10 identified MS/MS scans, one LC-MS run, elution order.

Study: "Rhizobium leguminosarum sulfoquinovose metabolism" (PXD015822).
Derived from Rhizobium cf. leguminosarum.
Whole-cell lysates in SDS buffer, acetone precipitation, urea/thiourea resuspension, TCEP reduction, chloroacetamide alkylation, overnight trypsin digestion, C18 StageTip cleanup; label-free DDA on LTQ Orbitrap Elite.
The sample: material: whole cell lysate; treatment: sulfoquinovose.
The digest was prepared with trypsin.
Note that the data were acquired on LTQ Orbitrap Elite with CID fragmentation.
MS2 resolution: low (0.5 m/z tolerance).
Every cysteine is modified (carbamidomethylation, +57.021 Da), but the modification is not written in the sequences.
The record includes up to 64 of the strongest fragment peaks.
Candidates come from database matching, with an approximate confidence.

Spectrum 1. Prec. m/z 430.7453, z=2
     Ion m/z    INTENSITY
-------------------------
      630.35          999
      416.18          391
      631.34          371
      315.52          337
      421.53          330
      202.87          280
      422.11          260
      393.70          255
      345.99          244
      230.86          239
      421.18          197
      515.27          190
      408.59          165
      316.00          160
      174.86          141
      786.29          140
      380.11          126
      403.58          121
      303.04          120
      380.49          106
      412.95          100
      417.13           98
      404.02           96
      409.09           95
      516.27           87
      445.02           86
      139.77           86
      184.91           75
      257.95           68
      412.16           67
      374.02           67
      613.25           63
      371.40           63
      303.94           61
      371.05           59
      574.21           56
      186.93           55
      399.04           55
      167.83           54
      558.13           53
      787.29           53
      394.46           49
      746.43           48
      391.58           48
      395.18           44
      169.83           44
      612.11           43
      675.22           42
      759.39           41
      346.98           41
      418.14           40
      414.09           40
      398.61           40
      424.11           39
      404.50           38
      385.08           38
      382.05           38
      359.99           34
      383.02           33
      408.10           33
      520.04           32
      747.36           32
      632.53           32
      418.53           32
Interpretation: TEDVIKR (99%)
Calculated mass: 859.4763 Da | Backbone bonds with an ion: 6 of 6
Ions assigned: 174.86 = y1; 303.04 = y2; 416.18 = y3; 515.27 = y4; 630.35 = y5; 315.52 = y5++; 759.39 = y6; 380.11 = y6++; 230.86 = b2; 345.99 = b3; 445.02 = b4; 558.13 = b5; 613.25 = y5-NH3; 202.87 = a2; 421.53 = parent-H2O++; 417.13 = y3 isotope; 516.27 = y4 isotope; 631.34 = y5 isotope

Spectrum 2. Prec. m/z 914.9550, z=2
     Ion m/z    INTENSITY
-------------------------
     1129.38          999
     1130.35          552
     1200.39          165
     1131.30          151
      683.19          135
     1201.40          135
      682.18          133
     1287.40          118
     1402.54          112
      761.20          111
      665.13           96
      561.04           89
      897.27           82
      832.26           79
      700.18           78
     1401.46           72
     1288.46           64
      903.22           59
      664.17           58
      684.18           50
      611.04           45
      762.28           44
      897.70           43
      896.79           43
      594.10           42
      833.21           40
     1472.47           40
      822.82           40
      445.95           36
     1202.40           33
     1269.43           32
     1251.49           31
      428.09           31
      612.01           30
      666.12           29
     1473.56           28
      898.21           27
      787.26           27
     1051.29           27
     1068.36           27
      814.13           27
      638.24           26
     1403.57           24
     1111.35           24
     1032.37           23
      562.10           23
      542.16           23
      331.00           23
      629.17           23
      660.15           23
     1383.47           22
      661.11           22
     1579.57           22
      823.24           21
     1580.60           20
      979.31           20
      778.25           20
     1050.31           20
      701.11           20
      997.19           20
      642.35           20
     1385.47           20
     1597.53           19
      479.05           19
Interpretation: LAATANSAPEAATVDDVGR (99%)
Calculated mass: 1827.8963 Da | Backbone bonds with an ion: 16 of 18
Ions assigned: 331.00 = y3; 445.95 = y4; 561.04 = y5; 660.15 = y6; 761.20 = y7; 832.26 = y8; 903.22 = y9; 1032.37 = y10; 1129.38 = y11; 1200.39 = y12; 1287.40 = y13; 1401.46 = y14; 1472.47 = y15; 787.26 = y16++; 822.82 = y17++; 542.16 = b6; 629.17 = b7; 700.18 = b8; 997.19 = b11; 1068.36 = b12; 1597.53 = b17; 1111.35 = y11-H2O; 1269.43 = y13-H2O; 611.04 = b7-H2O; 682.18 = b8-H2O; 683.19 = b8-NH3; 979.31 = b11-H2O; 1050.31 = b12-H2O; 1051.29 = b12-NH3; 1251.49 = b14-NH3; 1579.57 = b17-H2O; 562.10 = y5 isotope; 684.18 = b8-NH3 isotope; 762.28 = y7 isotope; 833.21 = y8 isotope; 1130.35 = y11 isotope; 1201.40 = y12 isotope; 1288.46 = y13 isotope; 1473.56 = y15 isotope

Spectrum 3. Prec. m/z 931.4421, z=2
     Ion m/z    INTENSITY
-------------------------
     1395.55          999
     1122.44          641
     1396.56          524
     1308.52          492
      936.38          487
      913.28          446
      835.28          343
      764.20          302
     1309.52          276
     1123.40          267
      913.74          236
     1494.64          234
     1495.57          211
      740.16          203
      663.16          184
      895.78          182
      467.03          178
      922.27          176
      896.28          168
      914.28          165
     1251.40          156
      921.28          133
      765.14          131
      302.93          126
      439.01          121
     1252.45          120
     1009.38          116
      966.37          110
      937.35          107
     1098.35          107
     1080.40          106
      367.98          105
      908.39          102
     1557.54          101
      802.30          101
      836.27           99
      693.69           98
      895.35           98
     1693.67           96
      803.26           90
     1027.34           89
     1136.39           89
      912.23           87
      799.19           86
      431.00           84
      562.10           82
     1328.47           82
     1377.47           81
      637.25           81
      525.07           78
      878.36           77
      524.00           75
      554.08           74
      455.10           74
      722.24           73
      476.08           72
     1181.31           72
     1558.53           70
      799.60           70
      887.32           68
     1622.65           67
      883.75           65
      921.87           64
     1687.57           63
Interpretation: APAGAVSGEWTATTMQAGR (99%)
Calculated mass: 1860.8788 Da | Backbone bonds with an ion: 16 of 18 | Protein: Uncharacterized protein (HLI17_29585, A0A7Y2RAJ0)
Ions assigned: 302.93 = y3; 431.00 = y4; 562.10 = y5; 663.16 = y6; 764.20 = y7; 835.28 = y8; 936.38 = y9; 1122.44 = y10; 1251.40 = y11; 1308.52 = y12; 1395.55 = y13; 1494.64 = y14; 1622.65 = y16; 1693.67 = y17; 895.78 = y18++; 367.98 = b5; 467.03 = b6; 554.08 = b7; 740.16 = b9; 1027.34 = b11; 1098.35 = b12; 1687.57 = b18; 1377.47 = y13-H2O; 722.24 = b9-H2O; 908.39 = b10-H2O; 1009.38 = b11-H2O; 1080.40 = b12-H2O; 1181.31 = b13-H2O; 439.01 = a6; 922.27 = parent-H2O++; 765.14 = y7 isotope; 836.27 = y8 isotope; 937.35 = y9 isotope; 1123.40 = y10 isotope; 1252.45 = y11 isotope; 1309.52 = y12 isotope; 1396.56 = y13 isotope; 1495.57 = y14 isotope

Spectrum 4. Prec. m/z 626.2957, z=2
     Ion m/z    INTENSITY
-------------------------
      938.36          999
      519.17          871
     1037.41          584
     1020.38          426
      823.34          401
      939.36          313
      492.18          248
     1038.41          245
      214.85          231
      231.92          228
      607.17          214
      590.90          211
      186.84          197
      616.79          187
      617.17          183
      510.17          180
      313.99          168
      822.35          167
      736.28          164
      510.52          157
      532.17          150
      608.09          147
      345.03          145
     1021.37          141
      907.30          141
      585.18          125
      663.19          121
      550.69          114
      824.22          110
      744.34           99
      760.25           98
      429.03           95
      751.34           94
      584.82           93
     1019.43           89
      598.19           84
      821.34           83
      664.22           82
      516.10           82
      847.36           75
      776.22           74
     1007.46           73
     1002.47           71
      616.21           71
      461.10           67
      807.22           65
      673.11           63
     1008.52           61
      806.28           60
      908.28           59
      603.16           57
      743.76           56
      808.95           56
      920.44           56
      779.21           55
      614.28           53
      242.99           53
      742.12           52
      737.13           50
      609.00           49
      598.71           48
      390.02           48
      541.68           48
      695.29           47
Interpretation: DVVDSDEFIGR (99%)
Calculated mass: 1250.5779 Da | Backbone bonds with an ion: 7 of 10
Ions assigned: 231.92 = y2; 345.03 = y3; 492.18 = y4; 736.28 = y6; 823.34 = y7; 938.36 = y8; 1037.41 = y9; 519.17 = y9++; 313.99 = b3; 429.03 = b4; 516.10 = b5; 760.25 = b7; 907.30 = b8; 1020.38 = b9; 806.28 = y7-NH3; 920.44 = y8-H2O; 1019.43 = y9-H2O; 742.12 = b7-H2O; 1002.47 = b9-H2O; 617.17 = parent-H2O++; 737.13 = y6 isotope; 824.22 = y7 isotope; 908.28 = b8 isotope; 939.36 = y8 isotope; 1021.37 = b9 isotope; 1038.41 = y9 isotope

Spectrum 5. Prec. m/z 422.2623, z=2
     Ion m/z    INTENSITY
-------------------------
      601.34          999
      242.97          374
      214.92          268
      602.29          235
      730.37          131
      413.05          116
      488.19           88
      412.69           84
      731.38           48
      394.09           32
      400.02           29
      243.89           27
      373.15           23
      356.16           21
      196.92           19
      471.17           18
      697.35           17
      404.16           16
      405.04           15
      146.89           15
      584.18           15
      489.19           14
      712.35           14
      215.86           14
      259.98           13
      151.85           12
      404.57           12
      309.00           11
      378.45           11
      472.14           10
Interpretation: LEIDILK (99%)
Calculated mass: 842.5113 Da | Backbone bonds with an ion: 5 of 6
Ions assigned: 373.15 = y3; 488.19 = y4; 601.34 = y5; 730.37 = y6; 242.97 = b2; 697.35 = b6; 214.92 = a2; 413.05 = parent-H2O++; 489.19 = y4 isotope; 602.29 = y5 isotope; 731.38 = y6 isotope

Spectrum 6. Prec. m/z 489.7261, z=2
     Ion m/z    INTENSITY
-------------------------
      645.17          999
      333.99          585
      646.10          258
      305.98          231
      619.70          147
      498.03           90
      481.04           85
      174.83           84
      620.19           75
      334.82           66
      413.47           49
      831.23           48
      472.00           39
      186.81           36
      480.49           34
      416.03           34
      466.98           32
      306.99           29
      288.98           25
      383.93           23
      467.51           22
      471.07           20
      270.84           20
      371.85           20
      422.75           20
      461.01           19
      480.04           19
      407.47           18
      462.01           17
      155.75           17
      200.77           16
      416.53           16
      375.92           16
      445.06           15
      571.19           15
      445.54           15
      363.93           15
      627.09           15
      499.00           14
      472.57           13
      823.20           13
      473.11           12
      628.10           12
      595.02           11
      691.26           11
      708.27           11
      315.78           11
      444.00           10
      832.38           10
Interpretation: FWFNLDH (99%)
Calculated mass: 977.4396 Da | Backbone bonds with an ion: 5 of 6
Ions assigned: 270.84 = y2; 383.93 = y3; 498.03 = y4; 645.17 = y5; 831.23 = y6; 416.03 = y6++; 333.99 = b2; 481.04 = b3; 305.98 = a2; 480.49 = parent-H2O++; 499.00 = y4 isotope; 646.10 = y5 isotope; 832.38 = y6 isotope

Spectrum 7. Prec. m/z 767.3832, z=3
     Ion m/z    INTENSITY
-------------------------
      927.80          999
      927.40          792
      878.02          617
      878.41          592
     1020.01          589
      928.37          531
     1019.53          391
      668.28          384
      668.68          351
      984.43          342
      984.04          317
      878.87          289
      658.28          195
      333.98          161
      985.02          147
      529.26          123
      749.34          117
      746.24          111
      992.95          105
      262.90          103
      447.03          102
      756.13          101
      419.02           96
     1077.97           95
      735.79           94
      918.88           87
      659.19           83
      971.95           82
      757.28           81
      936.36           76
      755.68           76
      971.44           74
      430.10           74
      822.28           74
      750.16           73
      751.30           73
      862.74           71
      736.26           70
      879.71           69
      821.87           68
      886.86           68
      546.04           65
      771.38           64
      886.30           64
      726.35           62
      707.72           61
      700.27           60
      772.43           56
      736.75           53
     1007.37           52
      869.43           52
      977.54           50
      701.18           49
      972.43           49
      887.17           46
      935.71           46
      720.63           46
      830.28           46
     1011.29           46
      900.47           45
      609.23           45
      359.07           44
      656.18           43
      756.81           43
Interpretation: DM[+15.9949]AIVGNIGHFDNEIEVAALR (99%)
Calculated mass: 2299.1267 Da | Backbone bonds with an ion: 10 of 20
Ions assigned: 529.26 = y5; 658.28 = y6; 771.38 = y7; 900.47 = y8; 735.79 = y13++; 878.02 = y16++; 927.80 = y17++; 984.43 = y18++; 1020.01 = y19++; 262.90 = b2; 333.98 = b3; 447.03 = b4; 830.28 = b8; 821.87 = b15++; 886.30 = b16++; 971.95 = b18++; 700.27 = b7-NH3; 756.13 = b14-H2O++; 419.02 = a4; 918.88 = y17-NH3++ or y17-H2O++; 659.19 = y6 isotope

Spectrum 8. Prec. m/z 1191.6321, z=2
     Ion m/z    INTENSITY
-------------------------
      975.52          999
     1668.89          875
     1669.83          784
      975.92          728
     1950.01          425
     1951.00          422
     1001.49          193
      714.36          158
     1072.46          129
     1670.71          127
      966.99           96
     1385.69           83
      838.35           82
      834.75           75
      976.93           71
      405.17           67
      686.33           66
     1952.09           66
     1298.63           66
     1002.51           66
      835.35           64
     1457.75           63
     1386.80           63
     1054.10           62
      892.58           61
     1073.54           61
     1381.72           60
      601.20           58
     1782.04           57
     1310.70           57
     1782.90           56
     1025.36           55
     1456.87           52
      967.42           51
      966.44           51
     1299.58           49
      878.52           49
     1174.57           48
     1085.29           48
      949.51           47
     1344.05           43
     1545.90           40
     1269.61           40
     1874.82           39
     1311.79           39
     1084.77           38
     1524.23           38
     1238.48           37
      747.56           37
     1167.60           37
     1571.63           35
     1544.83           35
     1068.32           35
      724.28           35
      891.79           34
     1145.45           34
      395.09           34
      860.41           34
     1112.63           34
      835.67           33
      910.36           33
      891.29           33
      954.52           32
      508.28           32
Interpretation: IYGVPALPDASIIAYNTDLFTK (99%)
Calculated mass: 2381.2519 Da | Backbone bonds with an ion: 13 of 21
Ions assigned: 395.09 = y3; 508.28 = y4; 724.28 = y6; 838.35 = y7; 1001.49 = y8; 1072.46 = y9; 1298.63 = y11; 1385.69 = y12; 1456.87 = y13; 1571.63 = y14; 1668.89 = y15; 1950.01 = y18; 975.52 = y18++; 601.20 = b6; 714.36 = b7; 1310.70 = b13; 1381.72 = b14; 1544.83 = b15; 1874.82 = b18; 1167.60 = y10-H2O; 405.17 = a4; 686.33 = a7; 966.99 = y18-H2O++ or y18-NH3++; 1002.51 = y8 isotope; 1073.54 = y9 isotope; 1299.58 = y11 isotope; 1311.79 = b13 isotope; 1386.80 = y12 isotope; 1545.90 = b15 isotope; 1669.83 = y15 isotope; 1951.00 = y18 isotope

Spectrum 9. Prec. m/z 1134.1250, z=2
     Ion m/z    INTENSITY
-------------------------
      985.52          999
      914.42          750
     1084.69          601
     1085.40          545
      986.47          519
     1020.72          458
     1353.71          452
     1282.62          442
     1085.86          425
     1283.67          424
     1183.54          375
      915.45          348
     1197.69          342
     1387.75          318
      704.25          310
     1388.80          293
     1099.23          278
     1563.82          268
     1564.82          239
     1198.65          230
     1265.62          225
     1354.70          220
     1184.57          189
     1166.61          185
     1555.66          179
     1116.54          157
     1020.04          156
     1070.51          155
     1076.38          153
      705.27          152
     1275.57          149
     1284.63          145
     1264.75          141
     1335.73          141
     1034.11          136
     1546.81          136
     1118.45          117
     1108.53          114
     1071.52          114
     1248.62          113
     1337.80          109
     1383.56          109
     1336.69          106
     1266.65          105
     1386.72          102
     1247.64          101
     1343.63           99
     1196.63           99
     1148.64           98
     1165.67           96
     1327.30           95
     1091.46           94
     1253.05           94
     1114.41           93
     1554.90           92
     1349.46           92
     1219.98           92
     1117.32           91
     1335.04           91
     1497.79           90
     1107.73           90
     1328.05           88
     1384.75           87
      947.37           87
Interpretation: VTLLSQAGNWIVAPIPDLMTK (90%)
Calculated mass: 2266.2395 Da | Backbone bonds with an ion: 8 of 20
Ions assigned: 704.25 = y6; 914.42 = y8; 985.52 = y9; 1197.69 = y11; 1497.79 = y13; 1554.90 = y14; 1034.11 = y19++; 1070.51 = b10; 1183.54 = b11; 1282.62 = b12; 1353.71 = b13; 1563.82 = b15; 1165.67 = b11-H2O; 1166.61 = b11-NH3; 1265.62 = b12-NH3; 1335.73 = b13-H2O; 1546.81 = b15-NH3; 1084.69 = y10 or y20++; 705.27 = y6 isotope; 915.45 = y8 isotope; 986.47 = y9 isotope; 1071.52 = b10 isotope; 1184.57 = b11 isotope; 1198.65 = y11 isotope; 1266.65 = b12-NH3 isotope; 1283.67 = b12 isotope; 1354.70 = b13 isotope; 1564.82 = b15 isotope

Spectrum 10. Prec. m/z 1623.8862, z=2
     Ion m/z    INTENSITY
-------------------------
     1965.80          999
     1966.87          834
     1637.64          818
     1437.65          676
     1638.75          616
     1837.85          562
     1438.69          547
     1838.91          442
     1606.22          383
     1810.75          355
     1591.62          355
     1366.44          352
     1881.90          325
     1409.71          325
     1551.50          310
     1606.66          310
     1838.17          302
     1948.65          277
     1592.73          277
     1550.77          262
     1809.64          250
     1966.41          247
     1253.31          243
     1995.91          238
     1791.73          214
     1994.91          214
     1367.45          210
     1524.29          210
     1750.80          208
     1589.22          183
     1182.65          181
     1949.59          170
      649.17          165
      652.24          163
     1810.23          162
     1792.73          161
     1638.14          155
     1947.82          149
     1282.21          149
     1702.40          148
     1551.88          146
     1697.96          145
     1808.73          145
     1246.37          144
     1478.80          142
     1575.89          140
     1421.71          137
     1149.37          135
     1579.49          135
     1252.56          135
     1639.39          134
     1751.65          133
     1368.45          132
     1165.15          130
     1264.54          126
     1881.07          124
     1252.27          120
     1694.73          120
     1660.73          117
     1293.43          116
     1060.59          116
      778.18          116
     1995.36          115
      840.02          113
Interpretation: LSALQTQQQLAVQSLSIANSSSQTILTLFR (90%)
Calculated mass: 3245.7620 Da | Backbone bonds with an ion: 11 of 29
Ions assigned: 649.17 = y5; 1252.56 = y11; 1366.44 = y12; 1437.65 = y13; 1550.77 = y14; 1637.64 = y15; 1750.80 = y16; 1837.85 = y17; 1965.80 = y18; 1253.31 = y23++; 1182.65 = b11; 1409.71 = b13; 1881.07 = b18; 1994.91 = b19; 1264.54 = b12-NH3; 1478.80 = b14-H2O; 1791.73 = b17-H2O; 1367.45 = y12 isotope; 1438.69 = y13 isotope; 1751.65 = y16 isotope; 1792.73 = b17-H2O isotope